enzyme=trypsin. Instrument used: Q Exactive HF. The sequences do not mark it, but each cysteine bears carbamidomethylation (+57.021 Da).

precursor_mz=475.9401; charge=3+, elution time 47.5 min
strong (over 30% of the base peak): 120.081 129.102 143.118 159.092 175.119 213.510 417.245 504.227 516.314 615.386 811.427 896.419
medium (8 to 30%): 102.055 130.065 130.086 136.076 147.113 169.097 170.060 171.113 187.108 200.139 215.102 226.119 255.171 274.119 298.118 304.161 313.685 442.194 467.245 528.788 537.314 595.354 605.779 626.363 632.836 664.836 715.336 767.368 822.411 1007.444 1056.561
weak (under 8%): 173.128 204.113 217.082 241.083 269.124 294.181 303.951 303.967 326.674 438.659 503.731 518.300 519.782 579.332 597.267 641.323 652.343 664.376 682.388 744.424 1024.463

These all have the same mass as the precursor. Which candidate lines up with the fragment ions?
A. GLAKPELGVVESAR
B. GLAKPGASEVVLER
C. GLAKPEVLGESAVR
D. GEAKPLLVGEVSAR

Selected: B, GLAKPGASEVVLER.

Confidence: near certain, 99%
What each peak is:
102.06  imm(E)
143.12  a2
171.11  b2
175.12  y1
200.14  int AK
217.08  int SE
226.12  int PGA
304.16  y2
417.25  y3
442.19  int PGASE
516.31  y4
519.78  y10-H2O 2+
528.79  y10 2+
595.35  b7
615.39  y5
664.38  b8-H2O
682.39  b8
744.42  y6
811.43  b9
1056.56  y10